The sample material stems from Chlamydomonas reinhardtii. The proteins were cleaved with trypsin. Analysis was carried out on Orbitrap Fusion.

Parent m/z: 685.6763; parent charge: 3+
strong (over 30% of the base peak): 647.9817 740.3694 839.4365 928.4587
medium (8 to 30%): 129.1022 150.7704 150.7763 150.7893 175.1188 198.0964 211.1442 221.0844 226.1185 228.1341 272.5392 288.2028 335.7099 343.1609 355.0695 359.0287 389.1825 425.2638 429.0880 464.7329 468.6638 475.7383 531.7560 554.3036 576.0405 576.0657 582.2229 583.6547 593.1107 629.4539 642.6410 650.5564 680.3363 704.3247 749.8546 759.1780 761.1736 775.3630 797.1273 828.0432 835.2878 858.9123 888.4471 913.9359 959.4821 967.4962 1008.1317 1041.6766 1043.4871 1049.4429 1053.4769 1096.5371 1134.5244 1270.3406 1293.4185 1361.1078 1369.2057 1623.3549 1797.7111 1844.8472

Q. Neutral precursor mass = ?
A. 2054.007 Da = 3 × (m/z − 1.00728).

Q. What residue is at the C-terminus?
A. It is arginine (R).

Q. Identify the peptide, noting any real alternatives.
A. LPQYSDLAAEQVGEEHLR
Probability: 99%

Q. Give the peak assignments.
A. y1 +R (175.1188); y2 +L (288.2028); y3 +H (425.2638); y4 +E (554.3036); y6 +GE (740.3694); y7 +V (839.4365); y8 +Q (967.4962); y9 +E (1096.5371); y15²⁺ (858.9123); y17³⁺ +PQ (647.9817); b2 +LP (211.1442); b6 (704.3247); b8 +LA (888.4471); b9 +A (959.4821); y8-NH3²⁺ (475.7383); y16-H2O²⁺ (913.9359); int PQY (389.1825)